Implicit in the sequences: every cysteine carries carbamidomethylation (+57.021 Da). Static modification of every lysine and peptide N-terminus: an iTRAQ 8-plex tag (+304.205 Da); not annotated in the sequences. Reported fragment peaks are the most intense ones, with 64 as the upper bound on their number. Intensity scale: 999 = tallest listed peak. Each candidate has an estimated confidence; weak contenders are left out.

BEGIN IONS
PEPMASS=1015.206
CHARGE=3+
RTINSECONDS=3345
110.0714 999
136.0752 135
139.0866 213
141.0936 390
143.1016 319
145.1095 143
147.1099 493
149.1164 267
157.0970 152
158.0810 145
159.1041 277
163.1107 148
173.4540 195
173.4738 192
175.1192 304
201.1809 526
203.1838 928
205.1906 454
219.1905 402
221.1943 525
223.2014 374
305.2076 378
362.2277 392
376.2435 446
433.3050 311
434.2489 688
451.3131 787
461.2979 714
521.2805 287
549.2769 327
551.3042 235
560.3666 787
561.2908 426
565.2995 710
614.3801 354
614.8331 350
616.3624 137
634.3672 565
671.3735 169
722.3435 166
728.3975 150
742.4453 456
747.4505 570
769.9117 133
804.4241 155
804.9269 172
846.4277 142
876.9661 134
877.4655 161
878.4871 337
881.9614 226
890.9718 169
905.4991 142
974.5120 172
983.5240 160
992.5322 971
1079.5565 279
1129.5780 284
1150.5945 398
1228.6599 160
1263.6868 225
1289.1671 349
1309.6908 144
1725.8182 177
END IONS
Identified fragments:
  110.0714 imm H
  136.0752 imm Y
  433.3050 y1-H2O
  434.2489 b1
  451.3131 y1
  521.2805 b2
  565.2995 b7++
  614.3801 y2
  614.8331 b8++
  616.3624 b3-H2O
  634.3672 b3
  671.3735 b9++
  728.3975 b10++
  742.4453 y3
  747.4505 b4
  769.9117 b11-H2O++
  878.4871 b5
  881.9614 b13-H2O++
  890.9718 b13++
  905.4991 y4
  974.5120 b6-H2O
  992.5322 b6
  1079.5565 y6
  1129.5780 b7
  1150.5945 y7
  1228.6599 b8
  1263.6868 y8
Possible sequences:
1. ESLIMNHVLNTSHLASSYQYK: 99%
Formula: C121[13C]14H215N35[15N]2O40S
Calculated mass: 3042.6058 Da
Cleavages seen: 17 of 20
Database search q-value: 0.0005
Precursor neutral mass: 3042.596 Da
Stretches of unproven order: T11-H13

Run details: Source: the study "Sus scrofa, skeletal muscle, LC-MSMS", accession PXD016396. This sample is of Sus scrofa domesticus origin. Experimental condition: run type: fraction series; strain: Duroc x Landrace x Large White crossbred; material: longissimus dorsi skeletal muscle; multiplexed diets: control (1.31% lysine), lysine deficiency (0.83% lysine), lysine rescue, pooled reference; fraction: 10. The proteins had been digested by trypsin. Recorded with HCD fragmentation (instrument: Orbitrap Fusion).